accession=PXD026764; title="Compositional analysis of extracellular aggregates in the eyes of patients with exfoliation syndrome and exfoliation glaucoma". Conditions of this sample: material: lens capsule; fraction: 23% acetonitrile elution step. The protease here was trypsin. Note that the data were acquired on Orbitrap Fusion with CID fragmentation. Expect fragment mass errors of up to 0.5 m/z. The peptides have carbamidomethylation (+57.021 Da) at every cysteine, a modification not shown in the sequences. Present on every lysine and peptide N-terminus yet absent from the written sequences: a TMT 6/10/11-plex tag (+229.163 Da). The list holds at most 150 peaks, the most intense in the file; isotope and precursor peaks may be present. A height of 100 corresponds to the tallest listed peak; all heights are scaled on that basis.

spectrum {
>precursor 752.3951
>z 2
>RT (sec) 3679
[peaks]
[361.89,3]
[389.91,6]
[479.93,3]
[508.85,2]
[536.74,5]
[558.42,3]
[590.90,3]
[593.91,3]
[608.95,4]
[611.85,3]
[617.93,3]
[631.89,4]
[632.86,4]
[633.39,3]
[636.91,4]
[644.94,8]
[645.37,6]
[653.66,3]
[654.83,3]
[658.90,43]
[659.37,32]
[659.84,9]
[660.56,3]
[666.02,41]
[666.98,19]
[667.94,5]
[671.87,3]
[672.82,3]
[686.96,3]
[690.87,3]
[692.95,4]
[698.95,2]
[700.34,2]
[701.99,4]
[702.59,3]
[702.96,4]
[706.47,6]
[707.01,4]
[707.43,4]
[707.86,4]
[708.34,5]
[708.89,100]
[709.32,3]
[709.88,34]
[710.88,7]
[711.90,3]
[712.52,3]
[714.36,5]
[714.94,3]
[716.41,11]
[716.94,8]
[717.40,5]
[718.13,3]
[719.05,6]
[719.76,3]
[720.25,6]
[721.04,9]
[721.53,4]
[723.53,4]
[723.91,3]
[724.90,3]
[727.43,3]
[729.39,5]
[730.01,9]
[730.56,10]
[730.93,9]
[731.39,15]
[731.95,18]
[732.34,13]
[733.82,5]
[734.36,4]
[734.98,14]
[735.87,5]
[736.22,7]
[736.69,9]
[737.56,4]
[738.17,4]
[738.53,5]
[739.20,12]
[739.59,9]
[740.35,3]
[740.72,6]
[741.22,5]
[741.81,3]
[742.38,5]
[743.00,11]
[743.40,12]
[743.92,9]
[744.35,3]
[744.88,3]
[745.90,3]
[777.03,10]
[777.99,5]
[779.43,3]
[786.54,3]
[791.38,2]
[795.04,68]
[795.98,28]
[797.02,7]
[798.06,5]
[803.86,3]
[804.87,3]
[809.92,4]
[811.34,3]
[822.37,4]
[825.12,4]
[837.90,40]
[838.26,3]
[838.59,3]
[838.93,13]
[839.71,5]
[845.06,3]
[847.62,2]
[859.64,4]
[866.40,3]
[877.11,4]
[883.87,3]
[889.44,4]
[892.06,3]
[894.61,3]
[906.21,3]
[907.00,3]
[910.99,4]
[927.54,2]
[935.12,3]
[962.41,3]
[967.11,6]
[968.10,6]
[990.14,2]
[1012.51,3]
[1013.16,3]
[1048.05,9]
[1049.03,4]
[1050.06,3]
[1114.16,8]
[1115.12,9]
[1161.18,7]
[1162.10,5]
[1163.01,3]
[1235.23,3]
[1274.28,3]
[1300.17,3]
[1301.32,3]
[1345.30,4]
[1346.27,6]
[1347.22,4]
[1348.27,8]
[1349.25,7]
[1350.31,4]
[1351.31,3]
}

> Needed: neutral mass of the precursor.
1502.776 Da. Working: subtract the proton mass 1.00728 from the m/z, then multiply by 2.

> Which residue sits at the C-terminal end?
Alanine, A.

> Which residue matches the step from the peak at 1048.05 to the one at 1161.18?
Peak-to-peak difference 113.13; matches leucine or isoleucine (L/I), residue mass 113.08.

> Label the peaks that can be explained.
y6 at 666.02, y7 +E at 795.04, y9 +GD at 967.11, y10 +F at 1114.16, b1 +C at 389.91, b3 +FG at 593.91, b4 +D at 708.89, b5 +E at 837.90, b6 +P at 935.12, b7 +L at 1048.05, b8 +L at 1161.18, b9²⁺ +R at 658.90, y7-H2O at 777.03, a1 at 361.89, precursor-H2O²⁺ at 743.00, y6+i at 666.98, y7+i at 795.98, b7+i at 1049.03, b8+i at 1162.10

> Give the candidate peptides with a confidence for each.
CFGDEPLLRPA, 98%

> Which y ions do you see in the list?
y6, y7, y9 and y10.

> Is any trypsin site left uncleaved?
The peptide contains none.

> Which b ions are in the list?
b1, b3, b4, b5, b6, b7, b8 and b9.

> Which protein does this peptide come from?
Galactose-3-O-sulfotransferase 3 (GAL3ST3, Q96A11), residues 335 to 345.